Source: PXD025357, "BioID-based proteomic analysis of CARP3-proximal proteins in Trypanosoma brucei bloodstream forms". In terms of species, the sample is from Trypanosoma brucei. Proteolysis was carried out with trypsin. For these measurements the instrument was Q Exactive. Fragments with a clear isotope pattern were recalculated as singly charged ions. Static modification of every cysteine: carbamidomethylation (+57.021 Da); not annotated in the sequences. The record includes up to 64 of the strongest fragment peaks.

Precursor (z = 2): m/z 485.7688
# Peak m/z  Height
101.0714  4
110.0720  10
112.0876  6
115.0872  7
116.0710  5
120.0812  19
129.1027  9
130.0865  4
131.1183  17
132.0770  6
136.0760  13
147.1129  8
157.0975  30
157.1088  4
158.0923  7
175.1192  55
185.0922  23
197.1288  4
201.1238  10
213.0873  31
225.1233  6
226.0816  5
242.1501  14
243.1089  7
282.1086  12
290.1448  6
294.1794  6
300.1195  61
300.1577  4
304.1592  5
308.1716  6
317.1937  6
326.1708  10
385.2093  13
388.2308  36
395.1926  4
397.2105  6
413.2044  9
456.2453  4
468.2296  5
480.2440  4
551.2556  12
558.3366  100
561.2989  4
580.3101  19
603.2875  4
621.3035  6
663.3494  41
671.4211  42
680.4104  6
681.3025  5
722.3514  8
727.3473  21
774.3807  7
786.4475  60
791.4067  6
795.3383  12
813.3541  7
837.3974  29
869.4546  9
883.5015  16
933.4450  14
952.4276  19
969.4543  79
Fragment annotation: 175.12 = y1+; 317.19 = y3+; 388.23 = y4+; 558.34 = y6+; 671.42 = y7+; 786.45 = y8+; 883.50 = y9+; 185.09 = b2+; 300.12 = b3+; 413.20 = b4+; 157.11 = y1-H2O+; 158.09 = y1-NH3+; 282.11 = b3-H2O+; 395.19 = b4-H2O+; 157.10 = a2+; 385.21 = a4+; 213.09 = int(PD); 242.15 = int(AVA); 300.16 = int(DLA); 326.17 = int(PDL); 397.21 = int(PDLA); 112.09 = immonium R-NH3
Proposed peptides:
* SPDLAVAAAR (99%)
Mods: none
Molecular formula: C41H71N13O14
Calculated monoisotopic mass: 969.5243 Da
Precursor mass error: -1.3 ppm
Share of listed intensity explained: 54%
Bond coverage: 7 of 9
Residues the ladder does not order: A5-V6